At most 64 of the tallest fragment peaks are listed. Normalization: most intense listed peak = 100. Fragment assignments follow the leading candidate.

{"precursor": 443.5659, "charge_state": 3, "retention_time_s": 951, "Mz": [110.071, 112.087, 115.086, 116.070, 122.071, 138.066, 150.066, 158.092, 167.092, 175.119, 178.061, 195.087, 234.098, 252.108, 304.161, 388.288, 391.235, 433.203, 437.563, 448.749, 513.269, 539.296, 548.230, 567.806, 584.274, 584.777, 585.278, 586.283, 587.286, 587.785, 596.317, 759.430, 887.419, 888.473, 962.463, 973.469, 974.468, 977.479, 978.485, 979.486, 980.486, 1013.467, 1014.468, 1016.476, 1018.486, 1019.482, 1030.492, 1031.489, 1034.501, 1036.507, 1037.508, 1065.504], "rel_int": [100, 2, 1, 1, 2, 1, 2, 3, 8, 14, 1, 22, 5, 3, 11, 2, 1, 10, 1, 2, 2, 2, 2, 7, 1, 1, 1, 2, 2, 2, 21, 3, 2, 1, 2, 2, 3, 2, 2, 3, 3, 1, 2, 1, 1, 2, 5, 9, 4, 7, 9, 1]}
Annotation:
imm H 110.071
imm R-NH3 112.087
y1-NH3 158.092
a2 167.092
y1 175.119
b2 195.087
b3-H2O 234.098
b3 252.108
y2 304.161
b5++ 391.235
y3 433.203
parent-H2O+++ 437.563
b6++ 448.749
b7++ 513.269
y6++ 539.296
y4 548.230
y7++ 567.806
y8++ 596.317
Top candidate: HGGPK(tmtpro)DEER
Probability: 99%
PTMs: a TMTpro tag on K5; Calculated mass: 1327.6805 Da; Precursor mass error: -3.5 ppm; Explained intensity: 72%; Bonds covered: 7 of 8; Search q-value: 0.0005; Species: Homo sapiens; Measured neutral mass: 1327.676 Da

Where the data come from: Biological source: Homo sapiens. Peptides were produced with trypsin as the protease. Precursors were fragmented using HCD; instrument: Orbitrap Exploris 480.